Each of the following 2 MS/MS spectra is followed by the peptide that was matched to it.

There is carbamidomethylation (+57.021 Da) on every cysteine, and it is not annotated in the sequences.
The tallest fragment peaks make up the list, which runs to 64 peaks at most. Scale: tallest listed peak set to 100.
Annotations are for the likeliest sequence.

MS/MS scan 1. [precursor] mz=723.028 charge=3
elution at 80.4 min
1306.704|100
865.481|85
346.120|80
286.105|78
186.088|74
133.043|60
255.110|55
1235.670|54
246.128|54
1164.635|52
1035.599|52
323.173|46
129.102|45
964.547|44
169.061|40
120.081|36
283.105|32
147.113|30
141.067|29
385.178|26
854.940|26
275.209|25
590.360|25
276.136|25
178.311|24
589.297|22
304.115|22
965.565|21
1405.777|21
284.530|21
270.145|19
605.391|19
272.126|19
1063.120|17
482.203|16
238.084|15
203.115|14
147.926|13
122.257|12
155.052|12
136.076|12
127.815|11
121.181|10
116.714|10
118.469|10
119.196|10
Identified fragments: 147.113: y1 +K, 275.209: y2 +K, 590.360: y5 +SEV, 865.481: y7 +FQ, 964.547: y8 +V, 1164.635: y10 +EA, 1235.670: y11 +A, 1306.704: y12 +A, 1405.777: y13 +V, 854.940: y16^2 +DST, 186.088: b2 +AN, 346.120: b3 +C, 129.102: y1-H2O, 169.061: b2-NH3, 272.126: int(AAE), 276.136: int(FQ), 286.105: int(DST-H2O), 304.115: int(DST), 120.081: imm F, 133.043: imm C(cam)
Sequences that fit:
* ANCIDSTVAAEAVFQSEVKK 0.99
Modifications: only the fixed ones | Monoisotopic mass: 2166.0627 Da | Backbone bonds with an ion: 12 of 19 | Order taken from the database: A1-N2, D5-T7, E11-A12, F14-Q15, S16-V18

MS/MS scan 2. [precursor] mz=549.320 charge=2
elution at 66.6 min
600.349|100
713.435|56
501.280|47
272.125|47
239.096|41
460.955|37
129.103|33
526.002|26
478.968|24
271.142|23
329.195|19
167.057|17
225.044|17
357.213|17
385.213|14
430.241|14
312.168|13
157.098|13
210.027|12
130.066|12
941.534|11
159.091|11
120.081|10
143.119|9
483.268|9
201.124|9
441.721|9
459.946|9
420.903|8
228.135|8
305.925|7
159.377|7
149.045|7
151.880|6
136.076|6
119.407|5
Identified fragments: 329.195: y3 +PGR, 430.241: y4 +T, 501.280: y5 +A, 600.349: y6 +V, 713.435: y7 +L, 941.534: y9 +DI, 157.098: b2 +GV, 272.125: b3 +D, 385.213: b4 +I, 312.168: y3-NH3, 483.268: y5-H2O, 129.103: a2, 357.213: a4
Sequences that fit:
* GVDILVATPGR 0.99
Modifications: none | Monoisotopic mass: 1096.6241 Da | Backbone bonds with an ion: 7 of 10 | Order taken from the database: G1-V2, P9-R11

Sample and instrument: Organism: Arabidopsis thaliana. Two-week-old PRR9:PRR9-GFP seedlings, 5 h blue light; GFP-Trap immunoprecipitation, on-bead trypsin digestion; 20 cm EASY-Spray C18 nanoLC, 75 min gradient; Orbitrap Fusion Lumos DDA with HCD; Proteome Discoverer 2.4 with phosphorylation as variable modification. Sample conditions: genotype: PRR9:PRR9-GFP transgenic; material: seedlings; treatment: blue light 40 µmol m-2 s-1; time: 5 h blue light from ZT0 (ZT5); medium: MS medium with 3% sucrose; extract: GFP-Trap immunoprecipitation of PRR9-GFP, on-bead trypsin digest. Digestion enzyme: trypsin. Fragmentation: HCD; instrument: Orbitrap Fusion Lumos.